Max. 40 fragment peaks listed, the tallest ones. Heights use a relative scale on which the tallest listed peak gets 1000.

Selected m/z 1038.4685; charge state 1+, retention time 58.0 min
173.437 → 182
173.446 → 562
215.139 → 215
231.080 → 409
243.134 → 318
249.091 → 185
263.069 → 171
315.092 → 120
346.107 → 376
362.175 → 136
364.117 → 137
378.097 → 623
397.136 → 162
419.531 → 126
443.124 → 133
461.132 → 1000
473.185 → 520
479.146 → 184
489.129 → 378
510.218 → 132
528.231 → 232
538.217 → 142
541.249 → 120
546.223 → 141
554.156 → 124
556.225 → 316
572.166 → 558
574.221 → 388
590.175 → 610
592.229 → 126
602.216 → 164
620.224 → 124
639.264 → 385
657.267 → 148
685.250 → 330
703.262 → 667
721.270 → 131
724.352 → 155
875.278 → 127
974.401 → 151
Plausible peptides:
  LEDDM(+15.99)TISV | firm
PTMs: oxidation on M5
Calculated monoisotopic mass: 1037.4587 Da
Matched intensity: 23%
Bonds covered: 4 of 8
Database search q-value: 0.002
Taxon: Homo sapiens
Precursor neutral mass: 1037.461 Da
Residues the ladder does not order: L1-E2, I7-V9
Identified fragments: 215.139 a2, 243.134 b2, 473.185 b4, 556.225 b5-CH4SO, 592.229 a5, 602.216 b5-H2O, 620.224 b5, 703.262 b6-H2O, 721.270 b6

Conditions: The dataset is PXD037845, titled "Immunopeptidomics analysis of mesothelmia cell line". The sample under study is from Homo sapiens. Protease digestion: not performed. Spectra from Orbitrap Fusion.